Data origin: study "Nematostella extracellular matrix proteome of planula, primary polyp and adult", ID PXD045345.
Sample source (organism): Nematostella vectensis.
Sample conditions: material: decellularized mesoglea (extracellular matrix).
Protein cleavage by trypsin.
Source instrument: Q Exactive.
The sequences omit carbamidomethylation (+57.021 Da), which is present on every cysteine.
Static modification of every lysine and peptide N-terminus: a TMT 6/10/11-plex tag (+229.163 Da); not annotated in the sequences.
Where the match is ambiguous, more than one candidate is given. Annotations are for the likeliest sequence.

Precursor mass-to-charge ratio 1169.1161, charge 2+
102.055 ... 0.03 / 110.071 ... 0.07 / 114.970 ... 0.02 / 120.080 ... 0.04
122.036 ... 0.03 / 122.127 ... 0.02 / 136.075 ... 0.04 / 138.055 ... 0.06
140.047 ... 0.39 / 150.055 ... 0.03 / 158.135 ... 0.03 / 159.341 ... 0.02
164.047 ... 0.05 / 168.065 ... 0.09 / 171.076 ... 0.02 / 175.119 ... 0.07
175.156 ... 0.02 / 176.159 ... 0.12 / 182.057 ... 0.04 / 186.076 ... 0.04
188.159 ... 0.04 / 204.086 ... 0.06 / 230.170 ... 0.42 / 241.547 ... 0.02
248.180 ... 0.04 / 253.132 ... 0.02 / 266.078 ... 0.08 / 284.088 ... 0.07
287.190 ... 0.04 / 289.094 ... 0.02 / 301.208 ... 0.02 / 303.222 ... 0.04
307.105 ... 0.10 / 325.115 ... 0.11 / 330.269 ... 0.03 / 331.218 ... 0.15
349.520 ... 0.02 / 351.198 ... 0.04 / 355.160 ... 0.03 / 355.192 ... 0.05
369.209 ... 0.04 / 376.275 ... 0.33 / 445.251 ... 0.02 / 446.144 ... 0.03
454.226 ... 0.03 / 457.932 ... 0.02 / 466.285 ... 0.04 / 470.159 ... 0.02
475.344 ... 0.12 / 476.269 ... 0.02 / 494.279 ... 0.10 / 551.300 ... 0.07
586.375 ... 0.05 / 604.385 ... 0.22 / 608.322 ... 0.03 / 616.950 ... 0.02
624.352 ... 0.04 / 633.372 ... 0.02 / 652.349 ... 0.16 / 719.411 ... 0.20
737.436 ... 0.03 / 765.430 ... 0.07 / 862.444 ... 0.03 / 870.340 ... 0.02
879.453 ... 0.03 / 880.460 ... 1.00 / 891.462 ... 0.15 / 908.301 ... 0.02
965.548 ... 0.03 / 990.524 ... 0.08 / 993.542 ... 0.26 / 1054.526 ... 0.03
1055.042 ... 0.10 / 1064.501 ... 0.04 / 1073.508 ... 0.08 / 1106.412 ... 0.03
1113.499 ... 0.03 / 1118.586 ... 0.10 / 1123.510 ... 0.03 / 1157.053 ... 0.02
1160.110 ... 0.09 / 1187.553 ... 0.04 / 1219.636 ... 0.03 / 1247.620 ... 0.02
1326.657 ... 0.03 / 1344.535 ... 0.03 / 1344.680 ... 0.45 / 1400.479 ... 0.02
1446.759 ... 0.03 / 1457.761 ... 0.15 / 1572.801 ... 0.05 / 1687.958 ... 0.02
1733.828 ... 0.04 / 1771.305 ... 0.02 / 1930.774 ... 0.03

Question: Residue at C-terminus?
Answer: Lysine, K.

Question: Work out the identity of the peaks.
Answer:
102.055 → immonium E
136.075 → immonium Y
230.170 → whole tag
303.222 → a1
331.218 → b1
355.160 → PEGA internal
376.275 → y1
454.226 → PEGAV internal
466.285 → a2
475.344 → y2
476.269 → b2-H2O
494.279 → b2
551.300 → b3
586.375 → y3-H2O
604.385 → y3
624.352 → a4
652.349 → b4
719.411 → y4
737.436 → a5
765.430 → b5
862.444 → b6-H2O
880.460 → b6
891.462 → y6
965.548 → a7
990.524 → y7
993.542 → b7
1118.586 → y9
1160.110 → p-H2O 2+
1219.636 → b9
1247.620 → y10
1344.680 → y11
1446.759 → b12
1457.761 → y12
1572.801 → y13
1733.828 → b15

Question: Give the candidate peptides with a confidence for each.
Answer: TYGTLDIPEGAVGDDEVK
Conf.: 0.99

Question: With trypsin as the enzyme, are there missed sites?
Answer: None.

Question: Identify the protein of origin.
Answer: Fibronectin type-III domain-containing protein (NEMVEDRAFT_v1g242265, A7S1W3), residues 6298 to 6315.